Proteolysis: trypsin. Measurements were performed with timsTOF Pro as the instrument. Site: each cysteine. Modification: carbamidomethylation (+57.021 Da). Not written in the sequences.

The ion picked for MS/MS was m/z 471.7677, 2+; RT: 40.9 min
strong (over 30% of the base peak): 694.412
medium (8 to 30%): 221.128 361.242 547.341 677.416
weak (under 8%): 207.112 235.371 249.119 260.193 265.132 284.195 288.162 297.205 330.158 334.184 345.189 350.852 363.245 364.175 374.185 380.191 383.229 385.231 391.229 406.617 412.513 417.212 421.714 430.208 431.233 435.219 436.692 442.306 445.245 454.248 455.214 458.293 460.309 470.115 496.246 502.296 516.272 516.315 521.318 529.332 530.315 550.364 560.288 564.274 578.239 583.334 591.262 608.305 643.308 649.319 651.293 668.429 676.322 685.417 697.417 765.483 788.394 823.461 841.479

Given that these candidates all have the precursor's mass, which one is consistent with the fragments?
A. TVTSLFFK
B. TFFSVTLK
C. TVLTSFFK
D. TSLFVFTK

Best fit: B

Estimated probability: 0.99
Matched peaks: 221.128 is a2, 249.119 is b2, 260.193 is y2, 361.242 is y3, 435.219 is FSVT internal, 442.306 is y4-H2O, 460.309 is y4, 529.332 is y5-H2O, 530.315 is y5-NH3, 547.341 is y5, 564.274 is b5-H2O, 694.412 is y6, 823.461 is y7-H2O, 841.479 is y7